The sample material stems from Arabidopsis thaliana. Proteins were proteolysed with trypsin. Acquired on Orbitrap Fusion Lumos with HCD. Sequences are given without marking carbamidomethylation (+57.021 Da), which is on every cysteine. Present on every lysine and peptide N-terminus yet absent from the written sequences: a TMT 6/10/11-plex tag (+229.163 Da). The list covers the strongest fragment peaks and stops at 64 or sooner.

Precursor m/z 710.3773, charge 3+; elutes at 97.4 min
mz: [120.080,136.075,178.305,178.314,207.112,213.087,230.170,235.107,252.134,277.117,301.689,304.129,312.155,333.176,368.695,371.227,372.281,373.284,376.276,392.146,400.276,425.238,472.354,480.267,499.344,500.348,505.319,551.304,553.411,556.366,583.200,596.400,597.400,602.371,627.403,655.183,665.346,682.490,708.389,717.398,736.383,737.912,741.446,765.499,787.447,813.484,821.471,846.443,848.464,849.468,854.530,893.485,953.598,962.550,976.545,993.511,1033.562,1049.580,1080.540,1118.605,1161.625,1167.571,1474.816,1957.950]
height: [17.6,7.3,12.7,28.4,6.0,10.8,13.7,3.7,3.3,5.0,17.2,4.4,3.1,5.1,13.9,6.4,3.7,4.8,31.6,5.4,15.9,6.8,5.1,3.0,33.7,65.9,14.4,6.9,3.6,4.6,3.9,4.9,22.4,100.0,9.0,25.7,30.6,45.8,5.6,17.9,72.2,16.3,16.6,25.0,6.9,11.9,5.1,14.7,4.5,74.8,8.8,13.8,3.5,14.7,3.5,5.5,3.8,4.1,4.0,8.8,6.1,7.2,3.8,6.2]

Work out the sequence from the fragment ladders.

For precursor m/z 710.3773 and charge 3+: neutral mass 2128.110 Da.

y series, read from the C-terminus, starting from water plus a proton (19.018):
y1 376.276: +357.258 = K(+229.16)
y2 505.319: +129.043 = E
y3 602.371: +97.052 = P
y4 717.398: +115.027 = D
y5 846.443: +129.045 = E
y6 993.511: +147.068 = F
y7 1080.540: +87.029 = S
y8 1167.571: +87.031 = S
Step from the final y ion to the whole peptide (MH+): 961.55 = a gap, not read here

b series (read from the N-terminus; start 1.007, a proton):
b2 480.267: +479.260 = tentatively S + Y, after taking off the terminal +229.16, order unknown
b3 551.304: +71.037 = A
b4 665.346: +114.042 = N
b5 736.383: +71.037 = A
b6 849.468: +113.085 = L/I
b7 962.550: +113.082 = L/I
b8 1049.580: +87.030 = S

These singly charged ions give only part of the sequence: (479.260 Da)ANALLSSFEDPEK. Leu and Ile weigh the same, so both are written L.

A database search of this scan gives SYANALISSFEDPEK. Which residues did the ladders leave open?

The gap of 479.260 is [TMT6plex]-SY, calculated 479.258.
Total: 2128.109 Da calculated, 2128.110 Da from the precursor.

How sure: secure, 99%
What each peak is:
120.080: F immonium
136.075: Y immonium
207.112: internal YA-CO
213.087: internal DP
230.170: tag ion
235.107: internal YA
277.117: internal FE
301.689: y(3)++
376.276: y(1)+
392.146: internal FED
480.267: b(2)+
505.319: y(2)+
551.304: b(3)+
602.371: y(3)+
665.346: b(4)+
708.389: a(5)+
717.398: y(4)+
736.383: b(5)+
821.471: a(6)+
846.443: y(5)+
849.468: b(6)+
962.550: b(7)+
993.511: y(6)+
1049.580: b(8)+
1080.540: y(7)+
1118.605: b(9)-H2O+
1167.571: y(8)+